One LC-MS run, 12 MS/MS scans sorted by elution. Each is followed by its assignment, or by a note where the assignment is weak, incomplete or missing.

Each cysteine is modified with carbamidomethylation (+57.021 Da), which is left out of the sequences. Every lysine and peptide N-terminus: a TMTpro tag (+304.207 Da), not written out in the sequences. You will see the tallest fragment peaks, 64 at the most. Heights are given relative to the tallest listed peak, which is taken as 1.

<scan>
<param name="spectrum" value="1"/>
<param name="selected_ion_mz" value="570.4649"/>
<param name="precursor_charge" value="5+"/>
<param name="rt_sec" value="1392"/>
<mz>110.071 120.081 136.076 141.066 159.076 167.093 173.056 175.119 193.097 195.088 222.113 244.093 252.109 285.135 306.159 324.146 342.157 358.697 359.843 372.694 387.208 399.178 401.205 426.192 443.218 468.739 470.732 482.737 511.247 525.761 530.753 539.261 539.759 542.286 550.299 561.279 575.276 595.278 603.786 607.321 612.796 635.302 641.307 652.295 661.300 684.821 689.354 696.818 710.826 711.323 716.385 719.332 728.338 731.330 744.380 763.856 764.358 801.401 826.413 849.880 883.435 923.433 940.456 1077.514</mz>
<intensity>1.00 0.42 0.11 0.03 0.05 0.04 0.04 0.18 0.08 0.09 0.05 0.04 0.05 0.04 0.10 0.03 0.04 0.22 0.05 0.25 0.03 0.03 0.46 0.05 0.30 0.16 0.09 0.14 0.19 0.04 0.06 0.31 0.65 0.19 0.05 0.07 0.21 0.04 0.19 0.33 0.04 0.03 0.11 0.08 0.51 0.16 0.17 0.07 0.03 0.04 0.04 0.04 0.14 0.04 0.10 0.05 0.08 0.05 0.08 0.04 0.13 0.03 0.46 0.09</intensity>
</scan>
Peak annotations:
- 110.071: Imm-H
- 120.081: Imm-F
- 136.076: Imm-Y
- 141.066: int AS-18
- 159.076: int AS
- 167.093: int GH-28
- 173.056: int GD
- 175.119: y1
- 195.088: int GH
- 222.113: y3^2
- 244.093: int AGD
- 252.109: int GGH
- 285.135: int FH
- 306.159: y2
- 342.157: int GFH
- 359.843: y9^3
- 372.694: b5^2
- 399.178: int GFHG
- 401.205: b6^2
- 426.192: y3-17
- 443.218: y3
- 470.732: y8^2
- 482.737: b7^2
- 511.247: b8^2
- 530.753: b9-18^2
- 539.261: y9^2
- 539.759: b9^2
- 542.286: y4
- 550.299: b3
- 575.276: b10^2
- 603.786: b11^2
- 607.321: b4
- 612.796: y10^2
- 641.307: y11^2
- 652.295: b12-18^2
- 661.300: b12^2
- 684.821: y12^2
- 689.354: y5
- 696.818: b13^2
- 716.385: a5
- 719.332: y13-18^2
- 728.338: y13^2
- 731.330: b14-18^2
- 744.380: b5
- 763.856: y14^2
- 764.358: y14^2 iso1
- 801.401: b6
- 826.413: y6
- 849.880: y16^2
- 883.435: y7
- 923.433: y8-17
- 940.456: y8
- 1077.514: y9
Sequences that fit:
  GMGGHGYGGAGDASSGFHGGHFVHMR picked at isotope +1 [99%]
Mods: only the fixed ones
Species: Homo sapiens
Observed mass: 2847.288 Da (M+1 peak)

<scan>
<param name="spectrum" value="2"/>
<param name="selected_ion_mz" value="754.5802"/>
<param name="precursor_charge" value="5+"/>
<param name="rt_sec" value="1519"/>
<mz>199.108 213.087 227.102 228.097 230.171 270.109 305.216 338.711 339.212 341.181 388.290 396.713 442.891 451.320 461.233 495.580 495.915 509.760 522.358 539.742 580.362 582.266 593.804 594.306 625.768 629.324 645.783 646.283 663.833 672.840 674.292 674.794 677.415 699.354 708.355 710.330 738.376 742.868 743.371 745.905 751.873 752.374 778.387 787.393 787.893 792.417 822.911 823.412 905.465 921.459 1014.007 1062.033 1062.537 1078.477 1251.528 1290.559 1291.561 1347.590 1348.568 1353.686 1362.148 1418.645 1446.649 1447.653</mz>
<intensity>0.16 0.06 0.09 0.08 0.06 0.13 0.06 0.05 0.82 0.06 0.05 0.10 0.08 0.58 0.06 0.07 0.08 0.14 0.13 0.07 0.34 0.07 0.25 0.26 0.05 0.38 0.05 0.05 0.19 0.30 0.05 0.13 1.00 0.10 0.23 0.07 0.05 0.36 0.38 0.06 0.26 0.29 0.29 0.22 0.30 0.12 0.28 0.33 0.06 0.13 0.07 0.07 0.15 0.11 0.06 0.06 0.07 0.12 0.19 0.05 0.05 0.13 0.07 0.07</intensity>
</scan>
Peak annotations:
- 199.108: int EP-28
- 213.087: int PD
- 227.102: int EP
- 270.109: int PDG
- 305.216: whole tag
- 339.212: y3^2
- 396.713: b4^2
- 451.320: y1
- 461.233: b5^2
- 509.760: b6^2
- 580.362: y2
- 593.804: b8^2
- 594.306: b8^2 iso1
- 629.324: b9^2
- 663.833: b10-18^2
- 672.840: b10^2
- 677.415: y3
- 699.354: b11-18^2
- 708.355: b11^2
- 742.868: b12-18^2
- 743.371: b12-18^2 iso1
- 751.873: b12^2
- 752.374: b12^2 iso1
- 778.387: b13-18^2
- 787.393: b13^2
- 787.893: b13^2 iso1
- 792.417: b4
- 822.911: b14^2
- 823.412: b14^2 iso1
- 921.459: b5
- 1062.033: y16^2
- 1062.537: y16^2 iso1
Sequences that fit:
  RSEDEPPAASASAAPPPQRDEEEPDGVPEK picked at isotope +2 [80%]
  RSEDEPPAASASAAPPPQ[+0.9840]RDEEEPDGVPEK picked at isotope +1 [10%]
A deamidated peptide is hard to tell from a heavier isotope of the unmodified one.
Species: Homo sapiens
Observed mass: 3767.865 Da (M+2 peak)

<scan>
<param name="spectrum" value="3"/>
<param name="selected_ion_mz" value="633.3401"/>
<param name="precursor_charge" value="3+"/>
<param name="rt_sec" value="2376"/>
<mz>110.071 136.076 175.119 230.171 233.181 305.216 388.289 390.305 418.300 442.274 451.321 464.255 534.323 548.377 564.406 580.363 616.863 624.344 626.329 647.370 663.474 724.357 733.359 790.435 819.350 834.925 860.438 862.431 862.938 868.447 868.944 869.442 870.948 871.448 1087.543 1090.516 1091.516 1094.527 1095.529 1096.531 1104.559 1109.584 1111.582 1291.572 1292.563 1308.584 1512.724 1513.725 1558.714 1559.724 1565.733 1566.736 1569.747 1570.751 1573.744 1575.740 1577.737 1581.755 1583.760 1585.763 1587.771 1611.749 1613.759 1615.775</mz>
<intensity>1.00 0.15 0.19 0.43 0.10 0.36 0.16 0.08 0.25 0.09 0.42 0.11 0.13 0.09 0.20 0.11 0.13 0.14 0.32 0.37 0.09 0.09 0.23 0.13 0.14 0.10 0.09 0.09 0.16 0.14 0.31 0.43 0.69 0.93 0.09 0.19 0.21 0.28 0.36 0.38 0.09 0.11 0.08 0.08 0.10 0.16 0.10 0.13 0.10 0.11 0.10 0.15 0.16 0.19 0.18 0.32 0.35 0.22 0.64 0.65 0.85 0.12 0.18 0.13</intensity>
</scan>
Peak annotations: none
Sequences that fit: unassigned
Observed mass: 1896.998 Da

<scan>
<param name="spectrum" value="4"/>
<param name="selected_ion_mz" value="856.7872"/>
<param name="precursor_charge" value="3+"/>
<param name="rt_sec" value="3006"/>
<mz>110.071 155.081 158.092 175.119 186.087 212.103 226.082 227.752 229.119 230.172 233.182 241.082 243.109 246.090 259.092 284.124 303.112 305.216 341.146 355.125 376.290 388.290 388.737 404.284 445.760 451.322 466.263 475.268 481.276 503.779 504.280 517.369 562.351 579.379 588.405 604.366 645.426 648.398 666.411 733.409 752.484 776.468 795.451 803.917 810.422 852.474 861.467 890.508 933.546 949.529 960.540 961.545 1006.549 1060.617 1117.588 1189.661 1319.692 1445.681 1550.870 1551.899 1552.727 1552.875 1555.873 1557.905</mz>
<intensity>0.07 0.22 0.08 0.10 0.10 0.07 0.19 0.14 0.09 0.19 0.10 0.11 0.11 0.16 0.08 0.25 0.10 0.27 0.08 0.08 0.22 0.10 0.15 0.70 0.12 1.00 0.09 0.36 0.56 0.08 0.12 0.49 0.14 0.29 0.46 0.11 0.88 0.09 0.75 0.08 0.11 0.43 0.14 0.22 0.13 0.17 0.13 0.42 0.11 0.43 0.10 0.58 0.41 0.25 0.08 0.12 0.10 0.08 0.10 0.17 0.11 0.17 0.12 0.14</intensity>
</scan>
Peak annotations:
- 155.081: int GP
- 158.092: int NA-28
- 186.087: int NA
- 212.103: int GPG
- 229.119: int VE
- 241.082: int EE-18
- 243.109: int NQ
- 246.090: int MN
- 259.092: int EE
- 284.124: int PGE
- 303.112: int GMN
- 305.216: whole tag
- 341.146: int GPGE
- 376.290: a1
- 404.284: b1
- 451.322: y1
- 466.263: y6-18^2
- 475.268: y6^2
- 503.779: y7^2
- 504.280: y7^2 iso1
- 517.369: b2
- 562.351: y2-17
- 579.379: y2
- 588.405: b3
- 645.426: b4
- 648.398: y3-18
- 666.411: y3
- 776.468: b5
- 795.451: y4
- 852.474: y5
- 890.508: b6
- 949.529: y6
- 961.545: b7
- 1006.549: y7
- 1060.617: b8
- 1117.588: y8-17
- 1189.661: b9
Sequences that fit:
  VIAGMNAVEENQGPGESQK picked at isotope +2 [90%]
  VIAGMNAVEEN[+0.9840]QGPGESQK picked at isotope +1 [5%]
A deamidated peptide is hard to tell from a heavier isotope of the unmodified one.
Mods: only the fixed ones
Species: Homo sapiens
Observed mass: 2567.340 Da (M+2 peak)

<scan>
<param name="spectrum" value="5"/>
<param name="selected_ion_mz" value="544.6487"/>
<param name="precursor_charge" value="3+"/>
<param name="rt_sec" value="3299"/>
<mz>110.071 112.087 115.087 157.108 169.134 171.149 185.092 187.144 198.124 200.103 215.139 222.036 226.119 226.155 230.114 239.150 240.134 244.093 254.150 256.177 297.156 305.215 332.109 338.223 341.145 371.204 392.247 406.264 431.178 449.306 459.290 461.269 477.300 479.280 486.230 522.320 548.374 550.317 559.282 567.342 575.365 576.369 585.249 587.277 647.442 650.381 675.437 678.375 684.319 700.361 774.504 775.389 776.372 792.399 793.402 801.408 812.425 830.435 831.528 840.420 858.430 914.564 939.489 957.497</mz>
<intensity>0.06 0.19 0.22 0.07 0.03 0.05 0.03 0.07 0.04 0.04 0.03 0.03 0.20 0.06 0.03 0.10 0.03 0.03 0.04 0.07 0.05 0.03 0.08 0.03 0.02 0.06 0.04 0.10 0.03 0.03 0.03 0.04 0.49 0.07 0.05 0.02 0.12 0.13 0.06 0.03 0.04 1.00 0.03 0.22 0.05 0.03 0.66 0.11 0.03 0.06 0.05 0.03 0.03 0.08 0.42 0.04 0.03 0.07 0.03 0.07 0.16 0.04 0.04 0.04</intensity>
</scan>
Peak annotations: none
Sequences that fit: unidentified
Observed mass: 1630.924 Da

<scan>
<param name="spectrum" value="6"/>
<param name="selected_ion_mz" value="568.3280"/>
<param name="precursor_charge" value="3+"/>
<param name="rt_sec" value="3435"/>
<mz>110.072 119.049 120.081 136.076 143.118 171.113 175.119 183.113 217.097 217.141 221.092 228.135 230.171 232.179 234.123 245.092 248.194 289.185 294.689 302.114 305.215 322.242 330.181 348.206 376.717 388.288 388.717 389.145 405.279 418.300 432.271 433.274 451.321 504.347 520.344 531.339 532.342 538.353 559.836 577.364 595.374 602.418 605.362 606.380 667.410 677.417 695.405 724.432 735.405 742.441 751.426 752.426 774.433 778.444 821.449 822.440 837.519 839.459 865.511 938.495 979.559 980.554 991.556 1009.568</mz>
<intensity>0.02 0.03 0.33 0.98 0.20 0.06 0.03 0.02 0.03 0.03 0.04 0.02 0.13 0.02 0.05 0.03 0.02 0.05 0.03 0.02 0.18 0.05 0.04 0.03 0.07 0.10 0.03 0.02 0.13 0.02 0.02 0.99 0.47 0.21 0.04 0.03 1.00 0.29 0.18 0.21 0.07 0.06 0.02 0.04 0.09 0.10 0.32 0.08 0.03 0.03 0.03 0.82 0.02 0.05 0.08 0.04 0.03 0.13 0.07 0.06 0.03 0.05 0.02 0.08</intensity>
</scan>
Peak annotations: none
Sequences that fit: no confident match
Observed mass: 1701.962 Da

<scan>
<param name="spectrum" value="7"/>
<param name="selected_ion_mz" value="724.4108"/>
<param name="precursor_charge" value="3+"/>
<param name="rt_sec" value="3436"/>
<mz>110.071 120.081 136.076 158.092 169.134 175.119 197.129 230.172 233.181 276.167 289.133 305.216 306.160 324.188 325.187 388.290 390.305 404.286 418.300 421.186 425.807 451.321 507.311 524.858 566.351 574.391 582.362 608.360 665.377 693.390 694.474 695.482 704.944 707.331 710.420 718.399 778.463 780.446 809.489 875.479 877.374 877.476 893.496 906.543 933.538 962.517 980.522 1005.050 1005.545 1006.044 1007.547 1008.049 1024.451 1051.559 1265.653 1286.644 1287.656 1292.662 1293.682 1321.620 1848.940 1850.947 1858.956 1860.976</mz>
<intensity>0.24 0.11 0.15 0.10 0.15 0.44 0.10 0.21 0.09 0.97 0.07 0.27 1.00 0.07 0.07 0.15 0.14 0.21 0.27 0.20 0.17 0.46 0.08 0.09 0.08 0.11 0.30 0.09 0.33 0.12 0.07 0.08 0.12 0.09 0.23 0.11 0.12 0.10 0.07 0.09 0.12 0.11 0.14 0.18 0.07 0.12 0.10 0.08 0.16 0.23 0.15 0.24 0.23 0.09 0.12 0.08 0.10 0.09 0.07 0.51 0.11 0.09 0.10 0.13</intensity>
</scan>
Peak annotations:
- 120.081: Imm-F
- 158.092: y1-17
- 175.119: y1
- 289.133: y2-17
- 305.216: whole tag
- 306.160: y2
- 390.305: a1
- 418.300: b1
- 421.186: y3
- 425.807: b2^2
- 524.858: b4^2
- 574.391: b5^2
- 704.944: b8^2
- 718.399: precursor-18^3
- 809.489: b10-18^2
- 877.374: y8
- 877.476: y13^2
- 933.538: b12^2
- 1024.451: y9
- 1321.620: y12
Sequences that fit:
  IKPTVFGGVQDDMR [99%]
Mods: only the fixed ones
Species: Homo sapiens
Observed mass: 2170.211 Da

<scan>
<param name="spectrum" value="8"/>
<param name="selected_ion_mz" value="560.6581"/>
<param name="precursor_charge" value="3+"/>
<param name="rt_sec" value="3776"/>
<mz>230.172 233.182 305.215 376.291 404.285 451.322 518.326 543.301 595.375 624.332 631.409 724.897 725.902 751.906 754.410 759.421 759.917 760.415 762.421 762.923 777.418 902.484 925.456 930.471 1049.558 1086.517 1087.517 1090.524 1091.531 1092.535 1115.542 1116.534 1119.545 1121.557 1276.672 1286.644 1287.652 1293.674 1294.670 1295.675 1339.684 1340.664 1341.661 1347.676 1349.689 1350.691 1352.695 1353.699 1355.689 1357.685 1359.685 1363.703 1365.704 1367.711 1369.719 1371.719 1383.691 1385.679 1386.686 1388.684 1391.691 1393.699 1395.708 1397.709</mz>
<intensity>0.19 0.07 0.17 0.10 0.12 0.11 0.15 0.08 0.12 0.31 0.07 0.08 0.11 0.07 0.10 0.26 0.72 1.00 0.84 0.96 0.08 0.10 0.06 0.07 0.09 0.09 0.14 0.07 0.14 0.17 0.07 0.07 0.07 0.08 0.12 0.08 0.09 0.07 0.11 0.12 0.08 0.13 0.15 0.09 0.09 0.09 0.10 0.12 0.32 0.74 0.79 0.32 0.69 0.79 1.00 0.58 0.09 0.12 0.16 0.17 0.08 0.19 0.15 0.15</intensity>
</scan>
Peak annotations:
- 305.215: whole tag
- 376.291: a1
- 404.285: b1
- 451.322: y1
- 518.326: b2
- 595.375: y3
- 631.409: b3
- 902.484: y6
- 1049.558: y7
- 1276.672: y9
Sequences that fit:
  VNIFGVESGK with a sodium ion in place of a proton (+21.982 Da) (unlocalised) [40%]
Observed mass: 1678.952 Da

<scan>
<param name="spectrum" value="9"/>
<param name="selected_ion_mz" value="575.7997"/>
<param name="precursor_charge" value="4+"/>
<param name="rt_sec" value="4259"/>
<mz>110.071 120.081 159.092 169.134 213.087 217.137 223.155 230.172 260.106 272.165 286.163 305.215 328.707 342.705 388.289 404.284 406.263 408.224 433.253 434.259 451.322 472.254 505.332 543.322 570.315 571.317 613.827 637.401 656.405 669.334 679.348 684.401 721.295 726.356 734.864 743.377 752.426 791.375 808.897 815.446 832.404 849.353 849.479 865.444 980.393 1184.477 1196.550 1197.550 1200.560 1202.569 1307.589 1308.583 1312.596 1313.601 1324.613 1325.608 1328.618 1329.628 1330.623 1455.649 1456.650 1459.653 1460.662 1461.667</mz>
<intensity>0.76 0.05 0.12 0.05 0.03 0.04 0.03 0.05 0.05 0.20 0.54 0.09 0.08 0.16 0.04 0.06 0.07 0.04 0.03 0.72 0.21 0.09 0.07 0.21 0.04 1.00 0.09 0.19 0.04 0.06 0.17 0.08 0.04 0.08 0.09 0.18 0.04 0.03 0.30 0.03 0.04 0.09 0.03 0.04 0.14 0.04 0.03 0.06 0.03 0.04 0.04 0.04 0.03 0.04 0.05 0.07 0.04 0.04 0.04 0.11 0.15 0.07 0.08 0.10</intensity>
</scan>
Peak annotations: none
Sequences that fit: no confident match
Observed mass: 2299.170 Da

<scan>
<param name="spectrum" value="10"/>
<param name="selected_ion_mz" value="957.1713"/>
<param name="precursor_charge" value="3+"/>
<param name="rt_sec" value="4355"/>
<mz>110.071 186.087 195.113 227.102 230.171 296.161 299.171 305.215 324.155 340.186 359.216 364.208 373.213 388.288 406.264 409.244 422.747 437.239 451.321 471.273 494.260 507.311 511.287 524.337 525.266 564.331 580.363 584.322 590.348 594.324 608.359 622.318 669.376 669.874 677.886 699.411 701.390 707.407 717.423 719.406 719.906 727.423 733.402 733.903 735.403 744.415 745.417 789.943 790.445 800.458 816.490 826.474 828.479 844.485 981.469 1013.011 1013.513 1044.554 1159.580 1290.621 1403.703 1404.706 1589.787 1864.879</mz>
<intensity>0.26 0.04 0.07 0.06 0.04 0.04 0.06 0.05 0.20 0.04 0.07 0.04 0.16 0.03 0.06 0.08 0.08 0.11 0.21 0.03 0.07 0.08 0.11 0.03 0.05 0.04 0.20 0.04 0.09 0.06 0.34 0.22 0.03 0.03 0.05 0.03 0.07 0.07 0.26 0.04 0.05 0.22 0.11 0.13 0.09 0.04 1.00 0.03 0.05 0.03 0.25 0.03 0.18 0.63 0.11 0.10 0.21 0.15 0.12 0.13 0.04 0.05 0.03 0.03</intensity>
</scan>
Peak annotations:
- 110.071: Imm-H
- 186.087: int GQ
- 195.113: int PP
- 227.102: int PE
- 299.171: int LGQ
- 305.215: whole tag
- 324.155: int PPE
- 340.186: int PEL
- 364.208: b4-18^2
- 373.213: b4^2
- 406.264: b1
- 422.747: b5^2
- 437.239: int PPEL
- 451.321: y1
- 471.273: b6^2
- 494.260: int PPELG
- 507.311: b2
- 525.266: int PELGQ
- 580.363: y2
- 584.322: b8^2
- 590.348: b3-18
- 608.359: b3
- 622.318: int PPELGQ
- 669.376: b10^2
- 669.874: b10^2 iso1
- 717.423: a4
- 733.402: b11^2
- 733.903: b11^2 iso1
- 745.417: b4
- 789.943: b12^2
- 790.445: b12^2 iso1
- 816.490: a5
- 826.474: b5-18
- 828.479: y4
- 844.485: b5
- 1013.011: y15^2
- 1013.513: y15^2 iso1
- 1044.554: y6
- 1159.580: y7
- 1290.621: y8
- 1403.703: y9
- 1404.706: y9 iso1
Sequences that fit:
  TTTHVPPELGQIMDSETFEK picked at isotope +1 [90%]
Mods: only the fixed ones
Species: Homo sapiens
Observed mass: 2868.492 Da (M+1 peak)

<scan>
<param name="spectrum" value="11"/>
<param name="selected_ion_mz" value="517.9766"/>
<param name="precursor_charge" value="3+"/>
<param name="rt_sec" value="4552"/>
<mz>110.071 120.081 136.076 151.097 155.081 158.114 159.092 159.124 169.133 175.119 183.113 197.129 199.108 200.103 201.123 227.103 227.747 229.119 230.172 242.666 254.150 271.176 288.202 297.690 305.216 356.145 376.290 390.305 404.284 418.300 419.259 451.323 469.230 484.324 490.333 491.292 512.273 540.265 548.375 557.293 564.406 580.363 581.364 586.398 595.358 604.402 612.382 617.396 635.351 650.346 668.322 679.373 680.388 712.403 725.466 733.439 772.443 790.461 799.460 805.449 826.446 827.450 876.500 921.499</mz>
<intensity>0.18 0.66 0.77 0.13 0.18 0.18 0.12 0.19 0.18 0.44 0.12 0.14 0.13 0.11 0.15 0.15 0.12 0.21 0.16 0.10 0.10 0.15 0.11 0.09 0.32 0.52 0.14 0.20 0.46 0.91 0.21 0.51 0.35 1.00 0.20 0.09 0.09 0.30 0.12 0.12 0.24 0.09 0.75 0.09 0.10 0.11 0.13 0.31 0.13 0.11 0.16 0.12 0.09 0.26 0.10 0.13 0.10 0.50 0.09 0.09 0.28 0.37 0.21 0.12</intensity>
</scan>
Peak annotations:
- 136.076: Imm-Y
- 175.119: y1
- 242.666: y4^2
- 271.176: y2-17
- 288.202: y2
- 305.216: whole tag
- 390.305: a1
- 418.300: b1
- 484.324: y4
- 581.364: b2
- 595.358: y5-17
- 612.382: y5
- 712.403: b3
- 725.466: y6
- 826.446: b4
- 827.450: b4 iso1
Sequences that fit:
  LYMNLQPVLR picked at isotope +1 [99%]
Mods: only the fixed ones
Species: Homo sapiens
Observed mass: 1550.908 Da (M+1 peak)

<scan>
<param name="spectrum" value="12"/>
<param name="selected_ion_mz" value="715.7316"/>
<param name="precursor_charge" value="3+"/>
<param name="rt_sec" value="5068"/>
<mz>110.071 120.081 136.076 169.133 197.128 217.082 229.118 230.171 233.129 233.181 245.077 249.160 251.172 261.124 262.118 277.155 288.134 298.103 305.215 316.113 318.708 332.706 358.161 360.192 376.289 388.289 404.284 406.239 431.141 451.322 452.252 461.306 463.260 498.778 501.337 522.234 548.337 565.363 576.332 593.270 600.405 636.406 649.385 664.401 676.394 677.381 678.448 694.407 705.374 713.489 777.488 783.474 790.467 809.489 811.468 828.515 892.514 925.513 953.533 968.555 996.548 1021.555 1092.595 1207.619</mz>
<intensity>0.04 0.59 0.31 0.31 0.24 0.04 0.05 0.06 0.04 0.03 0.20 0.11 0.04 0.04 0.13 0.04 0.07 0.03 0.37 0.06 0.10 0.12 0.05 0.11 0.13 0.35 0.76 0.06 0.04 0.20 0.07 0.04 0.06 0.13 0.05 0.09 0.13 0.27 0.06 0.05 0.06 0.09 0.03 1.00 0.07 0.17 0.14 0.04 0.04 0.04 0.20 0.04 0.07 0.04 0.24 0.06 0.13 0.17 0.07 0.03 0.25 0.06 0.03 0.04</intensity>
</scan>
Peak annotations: none
Sequences that fit: unidentified
Observed mass: 2144.173 Da

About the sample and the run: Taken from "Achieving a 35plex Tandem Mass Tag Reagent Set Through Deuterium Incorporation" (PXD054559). Organism: Homo sapiens. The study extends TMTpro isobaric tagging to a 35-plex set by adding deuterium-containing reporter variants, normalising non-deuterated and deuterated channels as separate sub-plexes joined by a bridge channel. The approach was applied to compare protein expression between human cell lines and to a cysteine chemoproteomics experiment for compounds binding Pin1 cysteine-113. Recorded for this sample: material: cells. Cleavage enzyme: trypsin. Fragmented by HCD.